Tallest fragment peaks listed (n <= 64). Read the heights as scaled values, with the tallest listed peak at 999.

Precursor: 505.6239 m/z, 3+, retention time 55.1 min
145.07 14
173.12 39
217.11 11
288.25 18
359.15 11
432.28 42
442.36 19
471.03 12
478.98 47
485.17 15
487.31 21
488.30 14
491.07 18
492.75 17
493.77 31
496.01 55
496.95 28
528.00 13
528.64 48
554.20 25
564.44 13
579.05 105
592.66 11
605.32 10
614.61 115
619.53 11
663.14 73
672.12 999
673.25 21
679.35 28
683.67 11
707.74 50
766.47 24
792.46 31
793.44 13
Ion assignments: 173.12 -> b2, 432.28 -> a5, 478.98 -> y8++, 528.64 -> y9++, 579.05 -> y10++, 614.61 -> y11++, 672.12 -> y12++, 707.74 -> y13++
Possible peptides: {"TADATVIVNVIKDR": "firm"}
Mods: none
Formula: C65H115N19O22
Monoisotopic mass: 1513.8464 Da
Mass error: +2.3 ppm
Explained intensity: 72%
Backbone bonds with an ion: 6 of 13
Protein match: Protocadherin Fat 4 (CGI_10011029, K1QB61)
Protein positions: 2434-2447
Measured neutral mass: 1513.850 Da

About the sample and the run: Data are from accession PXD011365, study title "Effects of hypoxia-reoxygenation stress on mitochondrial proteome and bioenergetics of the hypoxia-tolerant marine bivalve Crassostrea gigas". Sample origin: Magallana gigas. Digestion enzyme: trypsin. Precursor fragmentation: CID. Low-resolution MS/MS; allow 0.5 m/z on fragment masses.